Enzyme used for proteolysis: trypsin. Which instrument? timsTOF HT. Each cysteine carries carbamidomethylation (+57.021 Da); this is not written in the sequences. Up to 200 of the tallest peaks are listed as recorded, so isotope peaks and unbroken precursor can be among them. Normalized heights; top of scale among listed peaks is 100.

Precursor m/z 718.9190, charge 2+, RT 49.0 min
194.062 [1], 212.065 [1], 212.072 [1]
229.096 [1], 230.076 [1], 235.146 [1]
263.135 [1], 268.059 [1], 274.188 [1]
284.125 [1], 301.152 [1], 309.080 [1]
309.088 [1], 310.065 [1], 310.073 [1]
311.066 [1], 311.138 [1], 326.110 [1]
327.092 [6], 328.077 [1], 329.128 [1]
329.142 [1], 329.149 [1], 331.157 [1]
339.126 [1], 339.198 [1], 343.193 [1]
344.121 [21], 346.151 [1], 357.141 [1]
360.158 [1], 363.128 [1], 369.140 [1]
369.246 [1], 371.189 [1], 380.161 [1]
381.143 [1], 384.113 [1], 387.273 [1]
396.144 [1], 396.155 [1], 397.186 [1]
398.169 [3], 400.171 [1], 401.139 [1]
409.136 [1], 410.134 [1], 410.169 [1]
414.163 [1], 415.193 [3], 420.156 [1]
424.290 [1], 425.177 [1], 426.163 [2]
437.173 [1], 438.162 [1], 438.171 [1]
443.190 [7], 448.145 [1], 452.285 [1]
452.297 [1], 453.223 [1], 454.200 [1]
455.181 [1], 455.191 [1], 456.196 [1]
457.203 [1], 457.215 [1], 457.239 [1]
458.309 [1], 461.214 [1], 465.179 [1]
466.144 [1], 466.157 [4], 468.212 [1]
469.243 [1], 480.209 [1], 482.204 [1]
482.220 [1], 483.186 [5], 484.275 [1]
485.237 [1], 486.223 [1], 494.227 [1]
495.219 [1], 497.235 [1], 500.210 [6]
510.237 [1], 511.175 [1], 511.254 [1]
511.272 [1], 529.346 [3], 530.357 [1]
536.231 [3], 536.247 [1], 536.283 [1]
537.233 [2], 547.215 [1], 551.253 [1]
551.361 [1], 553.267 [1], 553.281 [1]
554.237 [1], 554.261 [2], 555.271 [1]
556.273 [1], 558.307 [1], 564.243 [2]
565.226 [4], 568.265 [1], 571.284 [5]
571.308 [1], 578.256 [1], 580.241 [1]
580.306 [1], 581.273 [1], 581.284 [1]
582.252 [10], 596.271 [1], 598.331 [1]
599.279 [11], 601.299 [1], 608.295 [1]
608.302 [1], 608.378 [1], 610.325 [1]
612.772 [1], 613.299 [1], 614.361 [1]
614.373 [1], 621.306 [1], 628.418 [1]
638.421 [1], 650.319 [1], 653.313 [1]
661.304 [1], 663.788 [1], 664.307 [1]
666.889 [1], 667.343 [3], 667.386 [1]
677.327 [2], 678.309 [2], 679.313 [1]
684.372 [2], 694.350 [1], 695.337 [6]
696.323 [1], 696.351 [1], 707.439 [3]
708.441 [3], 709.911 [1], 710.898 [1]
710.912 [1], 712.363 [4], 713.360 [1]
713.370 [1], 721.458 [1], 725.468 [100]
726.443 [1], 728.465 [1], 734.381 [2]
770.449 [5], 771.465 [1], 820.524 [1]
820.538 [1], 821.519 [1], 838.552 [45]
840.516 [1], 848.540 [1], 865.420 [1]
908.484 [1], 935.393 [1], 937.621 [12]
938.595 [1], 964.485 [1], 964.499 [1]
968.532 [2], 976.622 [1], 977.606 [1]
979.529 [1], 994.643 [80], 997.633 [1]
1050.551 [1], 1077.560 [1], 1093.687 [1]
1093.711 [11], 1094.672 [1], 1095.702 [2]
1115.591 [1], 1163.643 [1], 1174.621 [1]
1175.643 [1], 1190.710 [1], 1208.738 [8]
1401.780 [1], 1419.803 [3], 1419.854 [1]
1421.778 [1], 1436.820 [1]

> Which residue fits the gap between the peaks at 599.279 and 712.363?
The spacing of 113.084 matches leucine or isoleucine (L/I), whose residue mass is 113.084.

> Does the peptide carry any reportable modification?
No modifications to list.

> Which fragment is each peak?
725.468 = y_7 | 994.643 = y_10 | 838.552 = y_8 | 344.121 = b_3 | 937.621 = y_9 | 1093.711 = y_11 | 599.279 = b_6 | 582.252 = b_6-NH3 | 1208.738 = y_12 | 443.190 = b_4 | 327.092 = b_3-NH3 | 500.210 = b_5 | 695.337 = b_7-NH3 | 483.186 = b_5-NH3 | 571.284 = a_6 | 712.363 = b_7 | 415.193 = a_4 | 529.346 = y_5 | 684.372 = a_7 | 426.163 = b_4-NH3 | 229.096 = b_2 | 387.273 = y_3 | 458.309 = y_4 | 628.418 = y_6 | 581.273 = b_6-H2O | 709.911 = precursor-H2O²⁺ | 274.188 = y_2 | 713.370 = b_7+i | 713.360 = b_7+i | 425.177 = b_4-H2O | 1436.820 = precursor | 482.204 = b_5-H2O | 326.110 = b_3-H2O | 452.285 = int. PVAAL | 694.350 = b_7-H2O | 1050.551 = b_11 | 230.076 = int. ND | 1163.643 = b_12 | 821.519 = y_8-NH3 | 908.484 = b_9 | 979.529 = b_10 | 212.065 = b_2-NH3

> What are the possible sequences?
NNDVGVIPVAALVR (confident, 99%)

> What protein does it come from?
Outer membrane protein beta-barrel domain-containing protein (D1632_13970, A0A3M7L7H7), residues 84 to 97; number of other genes with the same peptide: 1.

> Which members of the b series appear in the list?
b2, b3, b4, b5, b6, b7, b9, b10, b11 and b12.